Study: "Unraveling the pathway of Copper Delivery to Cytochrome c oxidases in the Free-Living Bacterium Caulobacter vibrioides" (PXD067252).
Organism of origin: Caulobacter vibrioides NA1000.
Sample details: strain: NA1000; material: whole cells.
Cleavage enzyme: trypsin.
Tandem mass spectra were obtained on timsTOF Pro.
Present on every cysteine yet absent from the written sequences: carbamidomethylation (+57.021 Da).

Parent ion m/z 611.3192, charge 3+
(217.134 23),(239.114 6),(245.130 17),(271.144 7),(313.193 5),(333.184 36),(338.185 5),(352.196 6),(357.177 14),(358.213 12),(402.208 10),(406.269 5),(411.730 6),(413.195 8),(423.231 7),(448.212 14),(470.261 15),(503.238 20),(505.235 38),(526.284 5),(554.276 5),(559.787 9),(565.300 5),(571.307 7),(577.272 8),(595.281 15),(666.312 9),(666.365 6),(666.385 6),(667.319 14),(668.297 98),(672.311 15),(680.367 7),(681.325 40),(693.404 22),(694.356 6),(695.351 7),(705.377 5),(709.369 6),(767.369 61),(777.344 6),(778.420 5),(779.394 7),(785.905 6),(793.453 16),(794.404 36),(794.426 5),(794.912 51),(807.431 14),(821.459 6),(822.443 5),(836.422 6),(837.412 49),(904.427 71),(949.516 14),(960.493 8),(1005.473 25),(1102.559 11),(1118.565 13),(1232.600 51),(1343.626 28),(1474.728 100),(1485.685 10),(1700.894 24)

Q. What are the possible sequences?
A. MLIIENLTHVYGN(deam)GTR
Match confidence: almost certain, 99%
Also possible: -

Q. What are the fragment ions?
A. 333.184 y3; 448.212 y4; 505.235 y5; 668.297 y6; 767.369 y7; 904.427 y8; 1005.473 y9; 503.238 y9(2+); 1118.565 y10; 559.787 y10(2+); 1232.600 y11; 681.325 y12(2+); 1474.728 y13; 794.404 y14(2+); 1700.894 y15; 245.130 b2; 358.213 b3; 1343.626 y12-H2O; 672.311 y12-H2O(2+); 785.905 y14-NH3(2+); 217.134 a2; 239.114 internal-TH; 352.196 internal-LTH; 357.177 internal-IEN; 470.261 internal-IIEN; 794.912 y14(2+)+i